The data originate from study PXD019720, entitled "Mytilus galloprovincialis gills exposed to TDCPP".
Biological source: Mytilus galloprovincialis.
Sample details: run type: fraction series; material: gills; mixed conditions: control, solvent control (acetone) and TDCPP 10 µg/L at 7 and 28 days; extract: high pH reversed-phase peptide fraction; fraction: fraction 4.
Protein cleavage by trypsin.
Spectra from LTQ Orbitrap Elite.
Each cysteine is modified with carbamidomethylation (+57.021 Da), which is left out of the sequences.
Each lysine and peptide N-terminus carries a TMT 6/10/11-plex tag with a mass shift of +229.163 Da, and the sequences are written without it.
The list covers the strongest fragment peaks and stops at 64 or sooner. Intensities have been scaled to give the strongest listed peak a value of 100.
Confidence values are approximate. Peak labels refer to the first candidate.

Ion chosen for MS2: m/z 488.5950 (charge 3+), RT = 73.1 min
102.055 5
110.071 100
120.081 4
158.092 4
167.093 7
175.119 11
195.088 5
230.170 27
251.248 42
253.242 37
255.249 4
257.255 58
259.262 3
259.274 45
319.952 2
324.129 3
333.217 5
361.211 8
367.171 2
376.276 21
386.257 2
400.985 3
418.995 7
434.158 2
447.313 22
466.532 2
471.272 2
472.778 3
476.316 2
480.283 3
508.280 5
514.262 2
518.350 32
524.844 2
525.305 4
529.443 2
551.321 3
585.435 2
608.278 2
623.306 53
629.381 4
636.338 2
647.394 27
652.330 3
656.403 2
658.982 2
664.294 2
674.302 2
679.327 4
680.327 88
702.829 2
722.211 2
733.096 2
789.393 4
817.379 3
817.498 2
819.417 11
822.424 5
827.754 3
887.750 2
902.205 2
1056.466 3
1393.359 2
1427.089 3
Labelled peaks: 102.055 (immonium E), 110.071 (immonium H), 120.081 (immonium F), 167.093 (int(GH-CO)), 195.088 (int(GH)), 230.170 (tag ion), 324.129 (int(GHE)), 333.217 (a1), 361.211 (b1), 376.276 (y1), 447.313 (y2), 480.283 (a2), 508.280 (b2), 518.350 (y3), 623.306 (b3), 629.381 (y4-H2O), 647.394 (y4), 652.330 (a4), 680.327 (b4), 789.393 (a5), 817.379 (b5)
Potential peptides: {"MFDGHEAAK": 0.99}
Theoretical neutral mass: 1462.7644 Da; Mass error: -0.9 ppm; Measured neutral mass: 1462.763 Da